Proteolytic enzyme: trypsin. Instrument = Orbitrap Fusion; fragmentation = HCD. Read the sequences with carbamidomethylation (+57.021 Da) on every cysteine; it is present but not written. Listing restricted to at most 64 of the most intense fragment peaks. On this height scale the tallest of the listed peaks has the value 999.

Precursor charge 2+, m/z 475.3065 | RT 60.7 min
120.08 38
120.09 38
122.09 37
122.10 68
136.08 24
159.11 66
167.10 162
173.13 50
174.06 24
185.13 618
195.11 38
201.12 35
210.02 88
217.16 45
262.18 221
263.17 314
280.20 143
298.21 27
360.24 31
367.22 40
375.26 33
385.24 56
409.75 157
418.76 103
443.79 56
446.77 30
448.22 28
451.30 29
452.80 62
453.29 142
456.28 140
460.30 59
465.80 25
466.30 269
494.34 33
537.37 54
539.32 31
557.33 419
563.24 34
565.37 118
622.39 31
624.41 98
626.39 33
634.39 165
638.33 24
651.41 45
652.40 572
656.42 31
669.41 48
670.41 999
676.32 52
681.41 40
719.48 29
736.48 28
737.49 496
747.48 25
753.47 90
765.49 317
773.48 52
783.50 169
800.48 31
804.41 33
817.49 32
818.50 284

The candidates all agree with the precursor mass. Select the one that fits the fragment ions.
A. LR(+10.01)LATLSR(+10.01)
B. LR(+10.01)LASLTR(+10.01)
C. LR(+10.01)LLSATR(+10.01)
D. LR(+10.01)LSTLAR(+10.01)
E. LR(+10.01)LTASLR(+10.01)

E fits best. How many b and y ions does each candidate match? 8 for A, 6 for B, 6 for C, 6 for D and 12 for E.

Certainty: confident, 99%
Fragment annotation:
173.13 internal SL-CO
185.13 y1
201.12 internal SL
263.17 b2-NH3
280.20 b2
298.21 y2
385.24 y3
418.76 y7++
456.28 y4
466.30 precursor-H2O++
494.34 b4
537.37 a5
539.32 y5-H2O
557.33 y5
565.37 b5
624.41 a6
634.39 b6-H2O
652.40 b6
670.41 y6
737.49 a7
747.48 b7-H2O
765.49 b7